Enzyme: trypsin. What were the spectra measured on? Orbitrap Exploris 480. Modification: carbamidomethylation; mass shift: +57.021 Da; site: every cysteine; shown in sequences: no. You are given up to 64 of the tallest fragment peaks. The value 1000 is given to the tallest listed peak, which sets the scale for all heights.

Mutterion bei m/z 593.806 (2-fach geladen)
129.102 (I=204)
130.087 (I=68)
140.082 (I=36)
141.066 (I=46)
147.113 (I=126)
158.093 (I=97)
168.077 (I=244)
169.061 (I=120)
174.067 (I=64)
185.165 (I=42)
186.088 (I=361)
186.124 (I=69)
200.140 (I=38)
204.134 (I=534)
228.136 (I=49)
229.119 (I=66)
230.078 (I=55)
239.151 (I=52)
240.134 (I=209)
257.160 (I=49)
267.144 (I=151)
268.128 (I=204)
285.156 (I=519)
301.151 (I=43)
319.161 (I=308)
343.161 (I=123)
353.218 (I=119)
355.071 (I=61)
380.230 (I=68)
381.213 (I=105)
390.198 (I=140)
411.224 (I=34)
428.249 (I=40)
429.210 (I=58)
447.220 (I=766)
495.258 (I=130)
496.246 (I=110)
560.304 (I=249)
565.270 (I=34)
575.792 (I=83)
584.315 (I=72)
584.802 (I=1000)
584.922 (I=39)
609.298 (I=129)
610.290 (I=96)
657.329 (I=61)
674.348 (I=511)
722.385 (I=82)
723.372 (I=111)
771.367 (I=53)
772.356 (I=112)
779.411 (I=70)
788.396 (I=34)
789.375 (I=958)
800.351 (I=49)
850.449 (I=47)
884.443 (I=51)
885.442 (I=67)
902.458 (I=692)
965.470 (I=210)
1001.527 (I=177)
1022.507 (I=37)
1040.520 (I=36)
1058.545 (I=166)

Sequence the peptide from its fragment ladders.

The precursor has m/z 593.806 and charge 2+, which gives a neutral mass of 1185.597 Da.

y ions: C-terminus first, starting mass water plus a proton (19.018):
y1 147.113: +128.095 = K
y2 204.134: +57.021 = G
y3 319.161: +115.027 = D
y4 390.198: +71.037 = A
y5 447.220: +57.022 = G
y6 560.304: +113.084 = L/I
y7 674.348: +114.044 = N
y8 789.375: +115.027 = a gap consistent with D
y9 902.458: +113.083 = L/I
y10 1001.527: +99.069 = V
y11 1058.545: +57.018 = G
MH+ exceeds the last y ion by 128.06, corresponding to Q

b series, N-terminal residue first, counted from a proton (1.007):
b2 186.088: +185.081 = a gap that may be A + N, or G + Q (this step gives no order)
b3 285.156: +99.068 = V

Reading, N- to C-terminus: QGVL{115.027}NLGADGK (unresolved stretches are given as masses). I and L are not distinguished.

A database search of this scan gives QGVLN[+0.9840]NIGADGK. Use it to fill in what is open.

115.027 Da is N[+0.9840], whose residues add up to 115.027.
Its calculated mass is 1185.599 Da, and the precursor gives 1185.597.

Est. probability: 99%
Ion assignments: y1-H2O at 129.102, y1-NH3 at 130.087, y1 at 147.113, a2 at 158.093, b2-H2O at 168.077, b2-NH3 at 169.061, b2 at 186.088, y2-H2O at 186.124, NI-CO internal at 200.140, y2 at 204.134, NI internal at 228.136, LN[+0.9840] internal at 229.119, N[+0.9840]N internal at 230.078, a3 at 257.160, b3-H2O at 267.144, b3-NH3 at 268.128, b3 at 285.156, y3-H2O at 301.151, y3 at 319.161, LN[+0.9840]N internal at 343.161, b4-H2O at 380.230, b4-NH3 at 381.213, y4 at 390.198, y5-H2O at 429.210, y5 at 447.220, b5-H2O at 495.258, y6 at 560.304, parent-H2O^2 at 584.802, b6-H2O at 609.298, b6-NH3 at 610.290, y7 at 674.348, b7-H2O at 722.385, b7-NH3 at 723.372, y8-H2O at 771.367, b8-H2O at 779.411, y8 at 789.375, b9-H2O at 850.449, y9-H2O at 884.443, y9 at 902.458, b10-H2O at 965.470, y10 at 1001.527, y11 at 1058.545